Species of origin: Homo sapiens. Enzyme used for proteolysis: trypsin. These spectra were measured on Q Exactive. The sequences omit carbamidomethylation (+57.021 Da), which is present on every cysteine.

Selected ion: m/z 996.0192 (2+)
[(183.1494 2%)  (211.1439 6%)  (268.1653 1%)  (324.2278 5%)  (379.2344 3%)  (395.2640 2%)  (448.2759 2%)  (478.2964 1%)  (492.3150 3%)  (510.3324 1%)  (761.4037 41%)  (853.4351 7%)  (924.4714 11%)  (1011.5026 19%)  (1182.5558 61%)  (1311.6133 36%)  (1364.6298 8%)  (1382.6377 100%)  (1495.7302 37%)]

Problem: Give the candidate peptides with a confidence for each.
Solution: VSVPLIAQ(deam)GNSYPSETTVK, probability 98%

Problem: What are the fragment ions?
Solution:
448.2759	y4
761.4037	y7
924.4714	y8
1011.5026	y9
1182.5558	y11
1311.6133	y12
1382.6377	y13
1495.7302	y14
853.4351	y16²⁺
1364.6298	y13-H2O
268.1653	b3-H2O
478.2964	b5-H2O
183.1494	int(PL-CO)
211.1439	int(PL)
324.2278	int(PLI)
395.2640	int(PLIA)

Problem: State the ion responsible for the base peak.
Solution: The peak at m/z 1382.6377 is assigned to y13, which represents the last 13 residues (AQGNSYPSETTVK), charge 1+.

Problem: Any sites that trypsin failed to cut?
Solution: There are none.

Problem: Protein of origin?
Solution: Laminin subunit gamma-1 (LAMC1, P11047), residues 604 to 622.